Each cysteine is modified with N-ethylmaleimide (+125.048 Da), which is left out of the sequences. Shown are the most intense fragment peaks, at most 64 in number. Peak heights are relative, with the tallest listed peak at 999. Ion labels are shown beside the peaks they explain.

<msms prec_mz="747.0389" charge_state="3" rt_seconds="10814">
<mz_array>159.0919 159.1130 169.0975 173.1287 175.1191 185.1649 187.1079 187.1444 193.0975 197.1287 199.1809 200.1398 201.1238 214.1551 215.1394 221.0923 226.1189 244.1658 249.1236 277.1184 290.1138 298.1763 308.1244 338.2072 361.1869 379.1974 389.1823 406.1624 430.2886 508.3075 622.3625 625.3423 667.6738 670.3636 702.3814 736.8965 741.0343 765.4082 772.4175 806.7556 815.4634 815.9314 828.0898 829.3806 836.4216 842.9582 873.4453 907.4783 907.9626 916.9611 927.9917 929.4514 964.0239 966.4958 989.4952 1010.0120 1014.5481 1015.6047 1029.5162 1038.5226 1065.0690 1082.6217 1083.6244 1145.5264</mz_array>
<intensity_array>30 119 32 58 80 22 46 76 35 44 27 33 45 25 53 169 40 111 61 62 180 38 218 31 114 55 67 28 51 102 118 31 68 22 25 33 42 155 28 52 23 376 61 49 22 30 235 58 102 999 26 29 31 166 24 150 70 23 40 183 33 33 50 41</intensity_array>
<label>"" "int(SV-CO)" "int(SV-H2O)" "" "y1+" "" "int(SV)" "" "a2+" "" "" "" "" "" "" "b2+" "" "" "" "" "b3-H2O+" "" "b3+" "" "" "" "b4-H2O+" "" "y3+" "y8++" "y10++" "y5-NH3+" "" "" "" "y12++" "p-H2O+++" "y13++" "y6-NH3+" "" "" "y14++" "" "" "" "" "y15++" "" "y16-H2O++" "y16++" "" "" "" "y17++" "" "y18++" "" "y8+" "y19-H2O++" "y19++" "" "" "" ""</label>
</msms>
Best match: YGSVSDTGNDLDLLFPDRVR (confidence 99%)
Modified residues: none; Chemical formula: C97H151N27O34; Monoisotopic mass: 2238.0917 Da; Precursor error: +1.4 ppm; Matched intensity: 69%; Bond coverage: 12 of 19; Order not shown by the fragments: N9-D10, L11-D12, L13-D17, R18-V19

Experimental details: Taxonomy: Drosophila melanogaster. Experimental condition: strain: S2R+; material: cells; genotype: control knockdown (lacZ dsRNA). Peptides were generated by digestion with trypsin. Fragmentation by HCD; spectra measured on Q Exactive Plus.